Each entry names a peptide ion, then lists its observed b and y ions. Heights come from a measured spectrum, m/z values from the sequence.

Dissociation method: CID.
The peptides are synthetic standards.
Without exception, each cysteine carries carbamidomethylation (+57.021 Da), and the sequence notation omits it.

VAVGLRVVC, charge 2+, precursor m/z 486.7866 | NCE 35
	171.113; 230 = b2
	179.048; 659 = y1
	270.181; 270 = b3
	278.117; 310 = y2
	298.698; 20 = b6 2+
	327.203; 190 = b4
	377.185; 50 = y3
	397.766; 200 = b8 2+
	401.734; 929 = y7 2+
	437.252; 60 = y8 2+
	440.287; 280 = b5
	533.286; 150 = y4
	596.388; 90 = b6
	646.370; 160 = y5
	695.456; 310 = b7
	703.392; 759 = y6
	794.525; 999 = b8
	802.460; 569 = y7
	873.497; 30 = y8

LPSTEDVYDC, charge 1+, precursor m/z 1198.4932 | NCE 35
	457.139; 50 = y3
	528.266; 70 = b5
	643.293; 170 = b6
	671.234; 20 = y5
	742.362; 360 = b7
	800.277; 20 = y6
	901.324; 30 = y7
	905.425; 240 = b8
	988.356; 30 = y8
	1020.452; 999 = b9
	1085.409; 130 = y9

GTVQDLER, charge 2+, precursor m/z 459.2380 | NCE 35
	159.076; 50 = b2
	175.119; 90 = y1
	258.145; 50 = b3
	304.162; 190 = y2
	330.669; 40 = y5 2+
	380.203; 999 = y6 2+
	386.203; 130 = b4
	417.246; 150 = y3
	430.727; 30 = y7 2+
	501.230; 70 = b5
	532.273; 609 = y4
	614.314; 90 = b6
	660.331; 879 = y5
	743.357; 90 = b7
	759.400; 280 = y6

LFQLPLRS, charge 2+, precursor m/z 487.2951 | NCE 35
	236.648; 90 = y4 2+
	261.160; 330 = b2
	262.151; 70 = y2
	357.219; 220 = y6 2+
	375.235; 20 = y3
	389.218; 490 = b3
	430.753; 190 = y7 2+
	434.774; 689 = b7 2+
	472.288; 999 = y4
	502.302; 310 = b4
	585.372; 529 = y5
	599.355; 10 = b5
	712.439; 40 = b6
	713.430; 699 = y6
	860.499; 30 = y7
	868.540; 30 = b7

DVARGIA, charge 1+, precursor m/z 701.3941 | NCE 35
	215.103; 20 = b2
	286.140; 20 = b3
	416.262; 30 = y4
	442.241; 180 = b4
	487.299; 50 = y5
	499.262; 50 = b5
	586.367; 999 = y6
	612.346; 130 = b6

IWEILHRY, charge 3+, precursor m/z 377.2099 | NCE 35
	182.081; 10 = y1
	238.124; 20 = y3 2+
	294.666; 10 = y4 2+
	300.171; 120 = b2
	338.182; 20 = y2
	351.208; 30 = y5 2+
	415.730; 589 = y6 2+
	429.213; 20 = b3
	475.241; 70 = y3
	508.769; 999 = y7 2+
	542.297; 20 = b4
	588.325; 30 = y4
	701.409; 30 = y5

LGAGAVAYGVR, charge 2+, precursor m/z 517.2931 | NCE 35
	171.113; 50 = b2
	175.119; 40 = y1
	242.150; 60 = b3
	274.187; 50 = y2
	299.171; 70 = b4
	331.209; 240 = y3
	332.692; 40 = y6 2+
	368.211; 20 = y7 2+
	370.208; 260 = b5
	396.722; 20 = y8 2+
	432.240; 120 = y9 2+
	460.751; 50 = y10 2+
	469.277; 320 = b6
	494.272; 400 = y4
	540.314; 120 = b7
	565.309; 999 = y5
	664.378; 829 = y6
	703.377; 110 = b8
	735.415; 140 = y7
	760.399; 30 = b9
	792.436; 280 = y8
	859.467; 70 = b10
	863.473; 100 = y9
	920.495; 100 = y10

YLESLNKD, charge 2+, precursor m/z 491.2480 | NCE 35
	262.140; 30 = y2
	277.155; 420 = b2
	376.183; 100 = y3
	406.197; 130 = b3
	424.729; 90 = b7 2+
	576.299; 270 = y5
	606.313; 40 = b5
	705.341; 999 = y6
	720.356; 40 = b6
	818.425; 50 = y7
	848.451; 70 = b7